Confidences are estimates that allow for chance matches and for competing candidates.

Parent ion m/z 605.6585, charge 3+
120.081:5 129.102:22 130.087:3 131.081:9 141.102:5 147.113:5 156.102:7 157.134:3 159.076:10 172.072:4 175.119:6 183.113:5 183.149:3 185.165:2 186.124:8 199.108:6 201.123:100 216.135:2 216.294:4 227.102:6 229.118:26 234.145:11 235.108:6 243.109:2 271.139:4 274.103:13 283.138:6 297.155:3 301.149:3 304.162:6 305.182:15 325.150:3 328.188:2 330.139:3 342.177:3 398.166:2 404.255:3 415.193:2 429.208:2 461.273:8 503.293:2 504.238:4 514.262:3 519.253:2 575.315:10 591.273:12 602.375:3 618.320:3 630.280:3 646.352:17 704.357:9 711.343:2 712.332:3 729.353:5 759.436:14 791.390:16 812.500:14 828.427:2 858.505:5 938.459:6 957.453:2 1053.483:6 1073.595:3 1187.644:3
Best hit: DIVDGKNSQVLANGVASK
Certainty: almost certain, 99%
Alternative assignments: none in contention
Modifications: none; Chemical formula: C76H131N23O28; Calculated mass: 1813.9534 Da; Mass error: +0.2 ppm; Share of listed intensity explained: 61%; Bonds covered: 12 of 17; Source protein: 40S ribosomal protein S18 (AA0117_g1070, A0A177DXZ8); Protein positions: 91-108
Annotated peaks:
129.102  y1-H2O
130.087  y1-NH3
131.081  int(AS-CO)
147.113  y1
159.076  int(AS)
172.072  int(NG)
186.124  int(GK)
201.123  a2
216.135  y2-H2O
229.118  b2
234.145  y2
243.109  int(ANG)
271.139  int(NGV)
301.149  int(DGK)
305.182  y3
328.188  b3
330.139  int(NSQ)
342.177  int(ANGV)
415.193  int(DGKN)
429.208  int(NSQV)
461.273  y5
575.315  y6
646.352  y7
759.436  y8
858.505  y9
1073.595  y11
1187.644  y12

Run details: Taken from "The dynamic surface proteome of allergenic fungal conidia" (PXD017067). Sample conditions: organism: Alternaria alternata; material: resting conidia. Proteolysis: trypsin. Spectrometer: Q Exactive.